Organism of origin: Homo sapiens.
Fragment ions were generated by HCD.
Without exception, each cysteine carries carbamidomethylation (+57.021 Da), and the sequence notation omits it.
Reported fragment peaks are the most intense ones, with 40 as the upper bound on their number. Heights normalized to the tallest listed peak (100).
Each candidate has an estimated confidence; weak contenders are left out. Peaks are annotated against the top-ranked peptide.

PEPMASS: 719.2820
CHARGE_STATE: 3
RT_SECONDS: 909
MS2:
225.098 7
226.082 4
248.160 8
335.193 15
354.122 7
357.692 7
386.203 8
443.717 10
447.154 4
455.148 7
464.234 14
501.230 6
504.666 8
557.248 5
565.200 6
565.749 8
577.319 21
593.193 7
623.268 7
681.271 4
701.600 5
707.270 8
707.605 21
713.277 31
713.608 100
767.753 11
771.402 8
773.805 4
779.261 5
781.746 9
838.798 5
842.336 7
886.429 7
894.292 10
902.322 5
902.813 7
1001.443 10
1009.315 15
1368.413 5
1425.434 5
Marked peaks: b2-H2O 225.098; b2-NH3 226.082; y2 248.160; y3 335.193; b6-H2O(2+) 354.122; y6(2+) 357.692; y7(2+) 386.203; y8(2+) 443.717; b8-H2O(2+) 447.154; b4-H2O 455.148; y4 464.234; y9(2+) 501.230; b9-H2O(2+) 504.666; y10(2+) 565.749; y5 577.319; b5-NH3 593.193; y11(2+) 623.268; p-H2O(3+) 713.277; p-NH3(3+) 713.608; y7 771.402; y14(2+) 773.805; b7-NH3 779.261; b14-NH3(2+) 781.746; y15(2+) 842.336; y8 886.429; b8-NH3 894.292; b16-H2O(2+) 902.322; b16-NH3(2+) 902.813; y9 1001.443; b9-NH3 1009.315; b12-NH3 1368.413; b13-NH3 1425.434
Candidate sequences:
1. QNDDHDADDEDDGHLESTK (high, 99%)
Modifications: none; Calculated mass: 2154.8210 Da; Protein match: Histone acetyltransferase KAT6A (KAT6A, Q92794); Residues: 1310-1328; Protein's organism: Homo sapiens; Neutral mass: 2154.824 Da; Residues the ladder does not order: Q1-D4, D6-D8, T18-K19